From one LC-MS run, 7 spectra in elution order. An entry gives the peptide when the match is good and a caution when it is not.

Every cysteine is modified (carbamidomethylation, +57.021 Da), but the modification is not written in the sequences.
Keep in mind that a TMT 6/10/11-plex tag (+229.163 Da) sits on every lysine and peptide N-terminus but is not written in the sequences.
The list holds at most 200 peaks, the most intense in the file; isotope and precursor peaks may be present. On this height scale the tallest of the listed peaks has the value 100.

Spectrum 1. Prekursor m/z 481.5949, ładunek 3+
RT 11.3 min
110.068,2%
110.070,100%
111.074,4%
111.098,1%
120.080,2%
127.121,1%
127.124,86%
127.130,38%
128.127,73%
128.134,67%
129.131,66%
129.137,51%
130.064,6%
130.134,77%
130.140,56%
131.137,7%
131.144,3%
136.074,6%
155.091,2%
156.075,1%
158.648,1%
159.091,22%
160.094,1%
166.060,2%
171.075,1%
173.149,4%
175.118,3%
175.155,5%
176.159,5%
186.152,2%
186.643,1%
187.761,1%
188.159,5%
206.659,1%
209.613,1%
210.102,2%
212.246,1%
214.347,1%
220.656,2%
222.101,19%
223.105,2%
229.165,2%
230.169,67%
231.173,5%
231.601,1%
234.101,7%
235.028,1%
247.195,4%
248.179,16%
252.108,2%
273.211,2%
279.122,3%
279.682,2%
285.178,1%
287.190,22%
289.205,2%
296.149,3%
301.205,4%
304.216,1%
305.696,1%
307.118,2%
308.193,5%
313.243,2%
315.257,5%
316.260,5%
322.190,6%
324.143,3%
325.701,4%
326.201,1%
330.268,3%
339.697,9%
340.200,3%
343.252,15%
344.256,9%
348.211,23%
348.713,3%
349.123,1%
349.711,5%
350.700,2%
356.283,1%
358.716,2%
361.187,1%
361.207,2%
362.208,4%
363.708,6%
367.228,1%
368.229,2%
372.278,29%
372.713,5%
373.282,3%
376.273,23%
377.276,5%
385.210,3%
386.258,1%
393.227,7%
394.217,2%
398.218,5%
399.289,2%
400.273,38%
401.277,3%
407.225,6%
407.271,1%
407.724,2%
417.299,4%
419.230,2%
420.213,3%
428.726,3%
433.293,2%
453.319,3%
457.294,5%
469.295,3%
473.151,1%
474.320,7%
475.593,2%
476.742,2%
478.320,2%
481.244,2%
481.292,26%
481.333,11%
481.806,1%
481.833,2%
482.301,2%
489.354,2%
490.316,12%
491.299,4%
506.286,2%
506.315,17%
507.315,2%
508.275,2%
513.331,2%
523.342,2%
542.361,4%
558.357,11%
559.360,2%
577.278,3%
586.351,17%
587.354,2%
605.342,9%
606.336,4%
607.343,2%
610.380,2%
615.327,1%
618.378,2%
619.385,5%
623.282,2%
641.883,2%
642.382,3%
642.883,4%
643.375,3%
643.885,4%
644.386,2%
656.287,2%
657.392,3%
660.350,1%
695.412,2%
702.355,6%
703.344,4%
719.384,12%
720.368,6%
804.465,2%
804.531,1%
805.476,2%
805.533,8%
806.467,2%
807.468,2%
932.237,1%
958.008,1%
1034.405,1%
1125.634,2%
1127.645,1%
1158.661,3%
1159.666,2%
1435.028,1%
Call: GIWHN(deam)DNK
Estimated confidence: toss-up, 60%
Also possible: GIWHNDNK selected as M+1 [long shot, 25%]; GIWHNDN(deam)K [long shot, 10%]
Neutral mass: 1441.763 Da
What each peak is, assuming the first: 110.070 [imm. H], 111.074 [imm. H M+1], 127.121 [reporter], 127.124 [reporter], 127.130 [reporter], 128.127 [reporter], 128.134 [reporter], 129.131 [reporter], 129.137 [reporter], 130.134 [reporter], 130.140 [reporter], 131.137 [reporter], 131.144 [reporter], 159.091 [imm. W], 160.094 [imm. W M+1], 230.169 [intact tag], 231.173 [intact tag M+1], 287.190 [b1], 296.149 [internal-WH-CO], 324.143 [internal-WH], 362.208 [b4++], 372.278 [a2], 373.282 [a2 M+1], 376.273 [y1], 377.276 [y1 M+1], 400.273 [b2], 401.277 [b2 M+1], 420.213 [y5-H2O++], 475.593 [p-H2O+++], 490.316 [y2], 558.357 [a3], 559.360 [a3 M+1], 586.351 [b3], 587.354 [b3 M+1], 605.342 [y3], 702.355 [y4-H2O], 703.344 [y4-NH3], 720.368 [y4]

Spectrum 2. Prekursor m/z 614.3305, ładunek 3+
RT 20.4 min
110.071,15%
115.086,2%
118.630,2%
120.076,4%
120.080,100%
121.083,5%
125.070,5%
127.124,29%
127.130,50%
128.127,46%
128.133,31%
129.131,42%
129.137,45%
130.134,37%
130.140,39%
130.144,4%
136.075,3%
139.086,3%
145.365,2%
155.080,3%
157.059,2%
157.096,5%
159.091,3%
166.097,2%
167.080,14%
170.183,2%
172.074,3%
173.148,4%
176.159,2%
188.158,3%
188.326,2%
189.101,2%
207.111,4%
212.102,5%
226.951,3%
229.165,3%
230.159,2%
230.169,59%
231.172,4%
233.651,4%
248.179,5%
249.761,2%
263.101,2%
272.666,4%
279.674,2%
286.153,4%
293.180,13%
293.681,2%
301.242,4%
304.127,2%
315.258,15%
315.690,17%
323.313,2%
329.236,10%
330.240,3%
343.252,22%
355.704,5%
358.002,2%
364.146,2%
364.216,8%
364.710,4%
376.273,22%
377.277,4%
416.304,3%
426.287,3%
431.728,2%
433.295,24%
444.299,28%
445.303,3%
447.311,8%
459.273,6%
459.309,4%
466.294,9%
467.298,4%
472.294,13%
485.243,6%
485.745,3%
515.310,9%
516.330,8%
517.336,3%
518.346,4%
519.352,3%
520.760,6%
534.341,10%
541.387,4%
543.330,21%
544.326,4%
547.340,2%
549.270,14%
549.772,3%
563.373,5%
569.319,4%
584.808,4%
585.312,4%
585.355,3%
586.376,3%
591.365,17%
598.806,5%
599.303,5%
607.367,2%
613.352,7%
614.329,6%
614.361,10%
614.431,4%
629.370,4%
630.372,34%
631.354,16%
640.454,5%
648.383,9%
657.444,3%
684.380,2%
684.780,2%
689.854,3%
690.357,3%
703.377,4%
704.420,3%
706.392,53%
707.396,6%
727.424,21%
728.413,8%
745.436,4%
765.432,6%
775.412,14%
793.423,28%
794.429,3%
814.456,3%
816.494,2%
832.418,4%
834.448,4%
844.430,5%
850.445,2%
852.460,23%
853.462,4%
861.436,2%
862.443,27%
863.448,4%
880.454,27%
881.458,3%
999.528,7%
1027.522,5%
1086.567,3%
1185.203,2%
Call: no peptide assigned
Neutral mass: 1839.970 Da

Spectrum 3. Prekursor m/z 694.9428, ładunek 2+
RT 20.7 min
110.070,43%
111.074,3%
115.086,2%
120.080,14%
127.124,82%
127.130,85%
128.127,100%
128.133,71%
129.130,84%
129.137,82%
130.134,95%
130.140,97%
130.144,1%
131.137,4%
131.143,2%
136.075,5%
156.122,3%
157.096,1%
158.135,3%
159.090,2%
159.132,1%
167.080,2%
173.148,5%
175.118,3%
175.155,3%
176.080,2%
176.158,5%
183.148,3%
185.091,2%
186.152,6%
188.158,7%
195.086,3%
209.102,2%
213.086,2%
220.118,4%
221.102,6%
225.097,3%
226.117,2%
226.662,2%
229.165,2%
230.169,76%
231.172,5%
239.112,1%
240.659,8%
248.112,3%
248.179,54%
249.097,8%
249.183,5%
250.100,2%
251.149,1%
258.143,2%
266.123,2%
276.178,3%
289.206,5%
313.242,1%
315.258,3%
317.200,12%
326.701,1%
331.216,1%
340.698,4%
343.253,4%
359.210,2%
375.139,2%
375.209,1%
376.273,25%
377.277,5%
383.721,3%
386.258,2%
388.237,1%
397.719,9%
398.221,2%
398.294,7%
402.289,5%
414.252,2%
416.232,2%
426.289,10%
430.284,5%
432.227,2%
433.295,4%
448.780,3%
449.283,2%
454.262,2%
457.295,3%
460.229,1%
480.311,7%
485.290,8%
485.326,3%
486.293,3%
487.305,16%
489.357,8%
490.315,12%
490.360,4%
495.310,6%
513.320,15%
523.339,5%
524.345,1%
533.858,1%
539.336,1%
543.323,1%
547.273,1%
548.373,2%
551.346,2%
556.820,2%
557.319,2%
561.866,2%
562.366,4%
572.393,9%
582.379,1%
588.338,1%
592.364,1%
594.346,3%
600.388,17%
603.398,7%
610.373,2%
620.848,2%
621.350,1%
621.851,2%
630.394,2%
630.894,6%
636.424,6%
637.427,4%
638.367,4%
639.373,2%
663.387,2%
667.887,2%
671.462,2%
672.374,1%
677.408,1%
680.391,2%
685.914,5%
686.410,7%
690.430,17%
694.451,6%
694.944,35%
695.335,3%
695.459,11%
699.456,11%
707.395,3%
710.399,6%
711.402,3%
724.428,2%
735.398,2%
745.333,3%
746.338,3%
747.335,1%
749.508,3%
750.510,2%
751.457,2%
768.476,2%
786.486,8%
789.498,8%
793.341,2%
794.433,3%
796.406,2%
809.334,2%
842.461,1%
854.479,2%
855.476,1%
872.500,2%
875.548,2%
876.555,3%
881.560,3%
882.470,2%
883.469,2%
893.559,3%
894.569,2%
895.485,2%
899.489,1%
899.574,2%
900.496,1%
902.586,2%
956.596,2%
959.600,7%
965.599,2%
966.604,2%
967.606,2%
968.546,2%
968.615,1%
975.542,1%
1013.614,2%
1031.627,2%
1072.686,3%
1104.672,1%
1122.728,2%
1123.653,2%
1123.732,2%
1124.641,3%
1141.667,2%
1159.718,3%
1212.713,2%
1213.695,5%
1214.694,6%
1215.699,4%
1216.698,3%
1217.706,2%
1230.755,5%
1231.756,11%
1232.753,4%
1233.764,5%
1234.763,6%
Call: SLGLVSLGGK
Estimated confidence: near certain, 99%
Also possible: none found
Theoretical neutral mass: 1387.8804 Da | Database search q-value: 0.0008 | Neutral mass: 1387.871 Da | Specificity: one end was not made by the enzyme
What each peak is: 127.124 [reporter], 127.130 [reporter], 128.127 [reporter], 128.133 [reporter], 129.130 [reporter], 129.137 [reporter], 130.134 [reporter], 130.140 [reporter], 130.144 [reporter], 131.137 [reporter], 131.143 [reporter], 230.169 [intact tag], 231.172 [intact tag M+1], 258.143 [internal-SLG], 289.206 [a1], 317.200 [b1], 376.273 [y1], 377.277 [y1 M+1], 402.289 [a2], 430.284 [b2], 433.295 [y2], 487.305 [b3], 490.315 [y3], 572.393 [a4], 582.379 [b4-H2O], 600.388 [b4], 603.398 [y4], 671.462 [a5], 690.430 [y5], 694.944 [p++], 699.456 [b5], 768.476 [b6-H2O], 786.486 [b6], 789.498 [y6], 881.560 [b7-H2O], 899.574 [b7], 902.586 [y7], 956.596 [b8], 959.600 [y8], 1013.614 [b9], 1072.686 [y9]

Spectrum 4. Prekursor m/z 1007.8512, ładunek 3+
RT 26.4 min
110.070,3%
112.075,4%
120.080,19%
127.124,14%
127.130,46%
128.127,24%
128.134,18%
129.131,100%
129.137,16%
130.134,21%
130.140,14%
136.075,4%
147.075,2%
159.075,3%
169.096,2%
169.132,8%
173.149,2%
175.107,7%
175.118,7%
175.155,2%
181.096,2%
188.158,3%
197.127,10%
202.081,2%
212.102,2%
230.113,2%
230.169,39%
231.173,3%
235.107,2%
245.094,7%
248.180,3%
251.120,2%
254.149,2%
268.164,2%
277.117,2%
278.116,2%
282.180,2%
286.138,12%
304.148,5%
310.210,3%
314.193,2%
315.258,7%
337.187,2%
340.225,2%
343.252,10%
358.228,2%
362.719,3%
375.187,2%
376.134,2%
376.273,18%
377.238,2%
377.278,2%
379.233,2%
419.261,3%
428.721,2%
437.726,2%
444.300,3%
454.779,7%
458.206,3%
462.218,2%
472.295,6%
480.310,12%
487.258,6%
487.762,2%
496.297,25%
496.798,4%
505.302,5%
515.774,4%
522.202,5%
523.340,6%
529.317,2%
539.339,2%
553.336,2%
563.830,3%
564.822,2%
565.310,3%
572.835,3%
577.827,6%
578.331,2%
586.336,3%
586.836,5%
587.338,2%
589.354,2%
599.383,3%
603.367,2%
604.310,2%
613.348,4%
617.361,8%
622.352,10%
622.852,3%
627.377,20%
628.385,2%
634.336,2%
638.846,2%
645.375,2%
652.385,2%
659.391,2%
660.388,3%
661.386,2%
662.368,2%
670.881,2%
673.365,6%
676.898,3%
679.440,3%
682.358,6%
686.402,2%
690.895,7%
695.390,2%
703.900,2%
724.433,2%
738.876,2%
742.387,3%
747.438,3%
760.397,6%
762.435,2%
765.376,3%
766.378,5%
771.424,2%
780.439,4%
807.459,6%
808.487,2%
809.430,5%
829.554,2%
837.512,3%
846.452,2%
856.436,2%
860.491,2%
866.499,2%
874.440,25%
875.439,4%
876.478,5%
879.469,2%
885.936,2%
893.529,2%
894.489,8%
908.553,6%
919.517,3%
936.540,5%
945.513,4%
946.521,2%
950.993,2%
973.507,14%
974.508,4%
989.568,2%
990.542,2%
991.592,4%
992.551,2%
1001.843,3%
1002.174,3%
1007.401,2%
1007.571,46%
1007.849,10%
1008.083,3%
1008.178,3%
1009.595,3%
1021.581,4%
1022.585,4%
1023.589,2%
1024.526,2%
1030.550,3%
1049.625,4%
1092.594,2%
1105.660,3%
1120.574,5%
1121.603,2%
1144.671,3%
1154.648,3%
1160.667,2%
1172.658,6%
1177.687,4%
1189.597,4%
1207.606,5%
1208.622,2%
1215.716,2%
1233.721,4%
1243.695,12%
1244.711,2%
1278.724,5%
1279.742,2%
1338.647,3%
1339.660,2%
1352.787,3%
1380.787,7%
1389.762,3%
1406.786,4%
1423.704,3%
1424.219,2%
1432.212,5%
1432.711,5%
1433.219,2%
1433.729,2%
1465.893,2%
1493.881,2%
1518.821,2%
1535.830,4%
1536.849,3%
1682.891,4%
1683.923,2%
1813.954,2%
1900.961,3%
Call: RLEGGSSNVFSMFEQTQIQEFK selected as M+1
Estimated confidence: toss-up, 40%
Also possible: RIEGGSSNVFSMFEQTQIQEFK selected as M+1 [toss-up, 40%]
Mass alone cannot separate the I and L versions.
Neutral mass: 3020.532 Da (M+1 peak)
What each peak is, assuming the first: 120.080 [imm. F], 127.124 [reporter], 127.130 [reporter], 128.127 [reporter], 128.134 [reporter], 129.131 [reporter], 129.137 [reporter], 130.134 [reporter], 130.140 [reporter], 230.169 [intact tag], 231.173 [intact tag M+1], 362.719 [b5-H2O++], 376.273 [y1], 377.278 [y1 M+1], 515.774 [b8++], 523.340 [y2], 565.310 [b9++], 638.846 [b10++], 652.385 [y3], 682.358 [b11++], 738.876 [b12-H2O++], 762.435 [y4-H2O], 780.439 [y4], 885.936 [b14++], 893.529 [y5], 1001.843 [p-NH3+++], 1002.174 [p-NH3+++ M+1], 1021.581 [y6], 1022.585 [y6 M+1], 1023.589 [y6 M+2], 1030.550 [b8]

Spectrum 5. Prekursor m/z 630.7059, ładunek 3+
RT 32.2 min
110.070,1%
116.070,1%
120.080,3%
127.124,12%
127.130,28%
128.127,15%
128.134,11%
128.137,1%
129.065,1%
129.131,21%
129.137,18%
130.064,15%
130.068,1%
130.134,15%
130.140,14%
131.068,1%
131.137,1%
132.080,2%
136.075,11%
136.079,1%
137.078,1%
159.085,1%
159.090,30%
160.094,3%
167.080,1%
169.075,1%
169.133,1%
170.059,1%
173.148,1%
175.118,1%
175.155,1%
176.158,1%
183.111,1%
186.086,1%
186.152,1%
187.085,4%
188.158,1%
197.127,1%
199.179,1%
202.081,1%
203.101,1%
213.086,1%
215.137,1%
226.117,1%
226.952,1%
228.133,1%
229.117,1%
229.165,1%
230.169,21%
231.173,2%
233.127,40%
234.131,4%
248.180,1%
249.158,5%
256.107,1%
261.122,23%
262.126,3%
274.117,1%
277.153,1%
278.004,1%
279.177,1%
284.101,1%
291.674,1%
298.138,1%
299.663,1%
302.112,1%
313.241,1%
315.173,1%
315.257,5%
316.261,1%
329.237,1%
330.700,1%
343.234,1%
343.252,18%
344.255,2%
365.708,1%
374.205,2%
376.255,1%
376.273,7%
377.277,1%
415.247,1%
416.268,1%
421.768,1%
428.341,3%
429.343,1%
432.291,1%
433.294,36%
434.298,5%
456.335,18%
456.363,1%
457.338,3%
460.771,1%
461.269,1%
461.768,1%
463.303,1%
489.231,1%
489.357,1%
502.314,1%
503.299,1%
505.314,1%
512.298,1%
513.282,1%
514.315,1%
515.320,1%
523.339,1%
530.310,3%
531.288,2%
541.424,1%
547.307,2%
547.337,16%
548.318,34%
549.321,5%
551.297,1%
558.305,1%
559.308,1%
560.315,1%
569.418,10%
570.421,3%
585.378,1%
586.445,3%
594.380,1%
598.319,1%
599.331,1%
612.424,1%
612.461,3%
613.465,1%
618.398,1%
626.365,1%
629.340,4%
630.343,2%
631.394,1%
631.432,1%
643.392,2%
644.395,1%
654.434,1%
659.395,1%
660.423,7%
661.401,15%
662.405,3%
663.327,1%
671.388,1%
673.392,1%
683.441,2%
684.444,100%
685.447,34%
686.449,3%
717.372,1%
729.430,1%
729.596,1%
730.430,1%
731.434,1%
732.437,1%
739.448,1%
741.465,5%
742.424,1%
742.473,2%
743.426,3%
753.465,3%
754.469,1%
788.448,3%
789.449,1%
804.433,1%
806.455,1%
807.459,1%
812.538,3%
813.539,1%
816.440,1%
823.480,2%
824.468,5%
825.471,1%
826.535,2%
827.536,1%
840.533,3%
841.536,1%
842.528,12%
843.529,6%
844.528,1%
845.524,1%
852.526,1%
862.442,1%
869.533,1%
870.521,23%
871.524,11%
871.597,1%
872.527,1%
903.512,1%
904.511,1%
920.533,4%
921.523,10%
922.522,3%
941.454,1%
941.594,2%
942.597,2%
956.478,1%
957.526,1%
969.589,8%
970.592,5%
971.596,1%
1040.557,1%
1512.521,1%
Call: LILDWVPYIN(deam)GK
Estimated confidence: very likely, 95%
Also possible: none found
Theoretical neutral mass: 1889.1068 Da | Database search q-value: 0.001 | Neutral mass: 1889.096 Da
What each peak is: 127.124 [reporter], 127.130 [reporter], 128.127 [reporter], 128.134 [reporter], 128.137 [reporter], 129.131 [reporter], 129.137 [reporter], 130.134 [reporter], 130.140 [reporter], 131.137 [reporter], 136.075 [imm. Y], 137.078 [imm. Y M+1], 159.090 [imm. W], 160.094 [imm. W M+1], 169.133 [internal-VP-CO], 197.127 [internal-VP], 229.117 [internal-LD], 230.169 [intact tag], 231.173 [intact tag M+1], 233.127 [internal-PY-CO], 234.131 [internal-PY-CO M+1], 249.158 [internal-YI-CO], 261.122 [internal-PY], 262.126 [internal-PY M+1], 274.117 [internal-DW-CO], 277.153 [internal-YI], 302.112 [internal-DW], 315.257 [a1], 316.261 [a1 M+1], 343.252 [b1], 344.255 [b1 M+1], 374.205 [internal-PYI], 376.273 [y1], 377.277 [y1 M+1], 416.268 [y2-NH3], 428.341 [a2], 429.343 [a2 M+1], 433.294 [y2], 434.298 [y2 M+1], 456.335 [b2], 457.338 [b2 M+1], 489.231 [internal-PYIN(deam)], 530.310 [y3-H2O], 531.288 [y3-NH3], 541.424 [a3], 548.318 [y3], 549.321 [y3 M+1], 569.418 [b3], 570.421 [b3 M+1], 643.392 [y4-H2O], 644.395 [y4-H2O M+1], 661.401 [y4], 662.405 [y4 M+1], 684.444 [b4], 685.447 [b4 M+1], 686.449 [b4 M+2], 824.468 [y5], 825.471 [y5 M+1], 842.528 [a5], 843.529 [a5 M+1], 844.528 [a5 M+2], 845.524 [a5 M+3], 870.521 [b5], 871.524 [b5 M+1], 872.527 [b5 M+2], 921.523 [y6], 922.522 [y6 M+1], 941.594 [a6], 942.597 [a6 M+1], 969.589 [b6], 970.592 [b6 M+1], 971.596 [b6 M+2]

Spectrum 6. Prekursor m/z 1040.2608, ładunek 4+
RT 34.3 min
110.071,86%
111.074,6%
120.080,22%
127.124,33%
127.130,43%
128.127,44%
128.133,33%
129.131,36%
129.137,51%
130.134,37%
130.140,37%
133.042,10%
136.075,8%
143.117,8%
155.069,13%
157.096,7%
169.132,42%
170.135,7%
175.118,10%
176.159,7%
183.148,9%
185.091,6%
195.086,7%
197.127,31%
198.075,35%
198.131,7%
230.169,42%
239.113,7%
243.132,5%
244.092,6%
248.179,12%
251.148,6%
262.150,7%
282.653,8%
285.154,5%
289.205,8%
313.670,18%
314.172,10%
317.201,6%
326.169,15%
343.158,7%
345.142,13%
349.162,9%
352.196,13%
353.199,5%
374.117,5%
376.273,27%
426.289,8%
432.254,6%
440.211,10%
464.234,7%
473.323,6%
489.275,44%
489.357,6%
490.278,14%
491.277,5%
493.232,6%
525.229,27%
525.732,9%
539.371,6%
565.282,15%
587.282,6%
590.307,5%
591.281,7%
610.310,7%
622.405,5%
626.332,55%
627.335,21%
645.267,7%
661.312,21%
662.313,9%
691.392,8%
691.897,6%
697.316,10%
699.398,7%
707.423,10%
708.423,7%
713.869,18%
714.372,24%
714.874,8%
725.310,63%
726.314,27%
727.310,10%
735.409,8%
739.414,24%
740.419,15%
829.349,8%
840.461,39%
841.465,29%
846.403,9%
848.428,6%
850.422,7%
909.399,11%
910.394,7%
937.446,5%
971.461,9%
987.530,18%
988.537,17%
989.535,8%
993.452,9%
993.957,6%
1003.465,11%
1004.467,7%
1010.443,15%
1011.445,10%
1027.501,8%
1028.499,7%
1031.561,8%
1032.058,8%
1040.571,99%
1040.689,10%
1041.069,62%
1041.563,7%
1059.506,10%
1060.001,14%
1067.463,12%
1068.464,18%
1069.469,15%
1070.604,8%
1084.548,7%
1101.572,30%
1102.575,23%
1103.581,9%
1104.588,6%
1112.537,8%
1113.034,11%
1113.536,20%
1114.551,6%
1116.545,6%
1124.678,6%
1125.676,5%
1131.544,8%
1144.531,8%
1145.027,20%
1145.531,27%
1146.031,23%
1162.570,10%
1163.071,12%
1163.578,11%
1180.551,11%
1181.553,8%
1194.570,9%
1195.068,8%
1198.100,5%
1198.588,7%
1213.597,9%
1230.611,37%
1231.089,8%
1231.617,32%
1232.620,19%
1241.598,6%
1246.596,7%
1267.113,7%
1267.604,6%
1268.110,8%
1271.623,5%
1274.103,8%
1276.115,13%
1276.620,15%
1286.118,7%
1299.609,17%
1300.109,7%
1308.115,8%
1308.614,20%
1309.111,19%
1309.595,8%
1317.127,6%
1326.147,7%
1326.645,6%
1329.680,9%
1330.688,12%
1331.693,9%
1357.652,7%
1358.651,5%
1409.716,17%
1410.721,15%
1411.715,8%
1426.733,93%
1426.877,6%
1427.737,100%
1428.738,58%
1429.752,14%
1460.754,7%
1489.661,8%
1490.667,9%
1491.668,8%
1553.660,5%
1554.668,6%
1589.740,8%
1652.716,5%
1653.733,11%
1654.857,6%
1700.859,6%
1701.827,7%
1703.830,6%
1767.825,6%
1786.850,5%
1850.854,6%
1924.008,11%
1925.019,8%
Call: SMTCPSTGLEEDILTHIGN(deam)VASSVPVENFTIHGGLSR selected as M+2
Estimated confidence: likely, 80%
Also possible: SMTCPSTGLEEDILTHIGNVASSVPVENFTIHGGLSR selected as M+3 [long shot, 10%]
The 1 Da shift has two readings: isotope or deamidation.
Neutral mass: 4157.014 Da (M+2 peak)
What each peak is, assuming the first: 110.071 [imm. H], 111.074 [imm. H M+1], 120.080 [imm. F], 127.124 [reporter], 127.130 [reporter], 128.127 [reporter], 128.133 [reporter], 129.131 [reporter], 129.137 [reporter], 130.134 [reporter], 130.140 [reporter], 133.042 [imm. C(cam)], 175.118 [y1], 230.169 [intact tag], 262.150 [y2], 289.205 [a1], 313.670 [y6++], 314.172 [y6++ M+1], 317.201 [b1], 326.169 [internal-PVE], 343.158 [internal-VEN], 352.196 [internal-LTH], 353.199 [internal-LTH M+1], 374.117 [internal-EED], 432.254 [y4], 440.211 [internal-PVEN], 489.275 [y5], 490.278 [y5 M+1], 491.277 [y5 M+2], 587.282 [internal-PVENF], 626.332 [y6], 627.335 [y6 M+1], 713.869 [y13++], 714.372 [y13++ M+1], 714.874 [y13++ M+2], 739.414 [y7], 740.419 [y7 M+1], 840.461 [y8], 841.465 [y8 M+1], 987.530 [y9], 988.537 [y9 M+1], 989.535 [y9 M+2], 1084.548 [y10-NH3], 1101.572 [y10], 1102.575 [y10 M+1], 1103.581 [y10 M+2], 1104.588 [y10 M+3], 1213.597 [y11-NH3], 1230.611 [y11], 1231.617 [y11 M+1], 1232.620 [y11 M+2], 1329.680 [y12], 1330.688 [y12 M+1], 1331.693 [y12 M+2], 1409.716 [y13-NH3], 1410.721 [y13-NH3 M+1], 1411.715 [y13-NH3 M+2], 1426.733 [y13], 1427.737 [y13 M+1], 1428.738 [y13 M+2], 1429.752 [y13 M+3]

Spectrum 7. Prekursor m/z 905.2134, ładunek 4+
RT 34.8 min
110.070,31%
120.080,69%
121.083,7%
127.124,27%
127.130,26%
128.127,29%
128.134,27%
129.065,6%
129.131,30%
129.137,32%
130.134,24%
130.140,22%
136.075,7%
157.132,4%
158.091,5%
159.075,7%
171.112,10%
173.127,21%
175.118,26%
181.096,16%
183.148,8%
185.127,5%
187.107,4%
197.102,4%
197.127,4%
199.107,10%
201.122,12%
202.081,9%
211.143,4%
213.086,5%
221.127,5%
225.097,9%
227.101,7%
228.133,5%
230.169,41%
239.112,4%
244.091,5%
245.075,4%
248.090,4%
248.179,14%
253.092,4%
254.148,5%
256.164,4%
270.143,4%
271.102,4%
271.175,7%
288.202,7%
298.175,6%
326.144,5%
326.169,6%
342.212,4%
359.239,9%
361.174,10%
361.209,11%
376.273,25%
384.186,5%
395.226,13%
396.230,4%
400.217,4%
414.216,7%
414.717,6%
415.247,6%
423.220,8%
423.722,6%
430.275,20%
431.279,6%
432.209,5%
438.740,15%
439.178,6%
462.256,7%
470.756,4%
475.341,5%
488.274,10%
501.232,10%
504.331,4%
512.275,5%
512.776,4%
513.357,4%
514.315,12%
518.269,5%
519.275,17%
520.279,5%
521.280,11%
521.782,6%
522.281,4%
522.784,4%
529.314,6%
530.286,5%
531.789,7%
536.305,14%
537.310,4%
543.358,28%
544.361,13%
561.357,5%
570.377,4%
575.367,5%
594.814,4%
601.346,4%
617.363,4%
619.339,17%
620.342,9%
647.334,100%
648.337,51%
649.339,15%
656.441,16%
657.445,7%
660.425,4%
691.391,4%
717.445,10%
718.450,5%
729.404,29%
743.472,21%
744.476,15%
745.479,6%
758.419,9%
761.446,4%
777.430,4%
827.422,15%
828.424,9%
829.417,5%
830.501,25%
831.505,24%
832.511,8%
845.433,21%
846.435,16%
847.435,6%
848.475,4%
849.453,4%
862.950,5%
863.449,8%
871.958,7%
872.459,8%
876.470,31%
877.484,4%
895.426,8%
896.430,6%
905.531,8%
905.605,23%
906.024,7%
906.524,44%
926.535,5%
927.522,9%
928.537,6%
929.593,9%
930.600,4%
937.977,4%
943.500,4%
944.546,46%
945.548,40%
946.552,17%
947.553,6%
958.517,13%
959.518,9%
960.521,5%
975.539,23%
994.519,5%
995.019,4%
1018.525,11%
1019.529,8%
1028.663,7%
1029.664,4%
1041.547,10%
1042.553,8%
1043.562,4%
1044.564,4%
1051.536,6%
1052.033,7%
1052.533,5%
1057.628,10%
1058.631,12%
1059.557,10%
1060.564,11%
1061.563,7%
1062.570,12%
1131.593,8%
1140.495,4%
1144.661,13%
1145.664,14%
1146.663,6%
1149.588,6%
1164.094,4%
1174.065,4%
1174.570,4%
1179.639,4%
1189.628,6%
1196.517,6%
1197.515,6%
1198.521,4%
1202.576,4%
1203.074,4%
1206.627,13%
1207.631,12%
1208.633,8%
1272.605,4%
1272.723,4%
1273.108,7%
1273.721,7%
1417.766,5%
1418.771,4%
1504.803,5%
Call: MTGQPTITFPISHTMLDEDGASLNSSILAALR selected as M+1
Estimated confidence: near certain, 99%
Also possible: none found
Theoretical neutral mass: 3615.8480 Da | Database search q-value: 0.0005 | Neutral mass: 3616.824 Da (M+1 peak)
What each peak is: 110.070 [imm. H], 120.080 [imm. F], 121.083 [imm. F M+1], 127.124 [reporter], 127.130 [reporter], 128.127 [reporter], 128.134 [reporter], 129.065 [internal-GA], 129.131 [reporter], 129.137 [reporter], 130.134 [reporter], 130.140 [reporter], 157.132 [internal-LA-CO], 158.091 [y1-NH3], 159.075 [internal-TG], 171.112 [internal-PT-CO], 173.127 [internal-IS-CO], 175.118 [y1], 181.096 [internal-PT-H2O], 183.148 [internal-PI-CO], 185.127 [internal-LA], 197.102 [internal-SH-CO], 199.107 [internal-PT], 201.122 [internal-IS], 202.081 [internal-NS], 211.143 [internal-PI], 225.097 [internal-SH], 228.133 [internal-LN], 230.169 [intact tag], 239.112 [internal-HT], 244.091 [internal-DGA], 245.075 [internal-DE], 256.164 [internal-LAA], 271.175 [y2-NH3], 288.202 [y2], 298.175 [internal-PIS], 326.144 [internal-SHT], 342.212 [y3-NH3], 359.239 [y3], 361.209 [b1], 384.186 [internal-TGQP], 430.275 [y4], 431.279 [y4 M+1], 462.256 [b2], 519.275 [b3], 520.279 [b3 M+1], 529.314 [y10++], 543.358 [y5], 544.361 [y5 M+1], 619.339 [a4], 620.342 [a4 M+1], 647.334 [b4], 648.337 [b4 M+1], 649.339 [b4 M+2], 656.441 [y6], 657.445 [y6 M+1], 743.472 [y7], 744.476 [y7 M+1], 745.479 [y7 M+2], 827.422 [b6-H2O], 828.424 [b6-H2O M+1], 830.501 [y8], 831.505 [y8 M+1], 832.511 [y8 M+2], 845.433 [b6], 846.435 [b6 M+1], 847.435 [b6 M+2], 862.950 [b14-NH3++], 863.449 [b14-NH3++ M+1], 926.535 [y9-H2O], 927.522 [y9-NH3], 944.546 [y9], 945.548 [y9 M+1], 946.552 [y9 M+2], 947.553 [y9 M+3], 958.517 [b7], 959.518 [b7 M+1], 960.521 [b7 M+2], 1041.547 [b8-H2O], 1042.553 [b8-H2O M+1], 1043.562 [b8-H2O M+2], 1044.564 [b8-H2O M+3], 1057.628 [y10], 1058.631 [y10 M+1], 1059.557 [b8], 1060.564 [b8 M+1], 1061.563 [b8 M+2], 1144.661 [y11], 1145.664 [y11 M+1], 1146.663 [y11 M+2], 1206.627 [b9], 1207.631 [b9 M+1], 1208.633 [b9 M+2], 1272.723 [y13], 1273.721 [y13 M+1]

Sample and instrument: Digestion protease: trypsin. How were the ions fragmented? By HCD.